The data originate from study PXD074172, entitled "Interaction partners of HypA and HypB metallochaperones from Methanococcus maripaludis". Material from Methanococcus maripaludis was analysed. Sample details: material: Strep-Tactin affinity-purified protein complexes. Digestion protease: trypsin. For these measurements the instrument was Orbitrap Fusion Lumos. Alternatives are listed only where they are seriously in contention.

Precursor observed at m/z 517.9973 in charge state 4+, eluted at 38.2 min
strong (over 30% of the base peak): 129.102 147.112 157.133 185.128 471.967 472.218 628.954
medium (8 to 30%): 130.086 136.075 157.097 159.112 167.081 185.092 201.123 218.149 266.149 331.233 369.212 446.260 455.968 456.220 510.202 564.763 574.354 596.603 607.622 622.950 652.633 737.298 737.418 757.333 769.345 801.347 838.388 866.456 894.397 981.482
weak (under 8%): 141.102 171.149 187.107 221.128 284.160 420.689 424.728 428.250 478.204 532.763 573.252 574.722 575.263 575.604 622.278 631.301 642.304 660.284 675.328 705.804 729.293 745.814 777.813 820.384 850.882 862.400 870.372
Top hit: IAPSVKDDDM[Oxidation]DEYKDLAK - 0.99
Modified residues: oxidation on M10; Formula: C88H141N21O34S; Matched intensity: 79%; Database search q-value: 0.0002; Observed mass: 2067.960 Da; Order taken from the database: none
Fragment annotation: 129.102 is y1-H2O+ | 130.086 is y1-NH3+ | 136.075 is imm. Y | 147.112 is y1+ | 157.097 is int(PS-CO) | 157.133 is a2+ | 159.112 is int(SV-CO) | 167.081 is int(PS-H2O) | 185.092 is int(PS) | 185.128 is b2+ | 187.107 is int(SV) | 201.123 is y2-NH3+ | 218.149 is y2+ | 266.149 is int(PSV-H2O) | 284.160 is int(PSV) | 331.233 is y3+ | 369.212 is b4+ | 424.728 is y7-H2O++ | 428.250 is y4-H2O+ | 446.260 is y4+ | 471.967 is y16++++ | 472.218 is y16++++ isotope | 532.763 is y9-CH4SO++ | 564.763 is y9++ | 574.354 is y5+ | 596.603 is y15+++ | 622.278 is y10++ | 628.954 is y16+++ | 642.304 is int(PSVKDD) | 652.633 is y17+++ | 737.298 is y12++ | 737.418 is y6+ | 801.347 is y13++ | 850.882 is y14++ | 862.400 is y15-CH4SO++ | 866.456 is y7+ | 894.397 is y15++ | 981.482 is y8+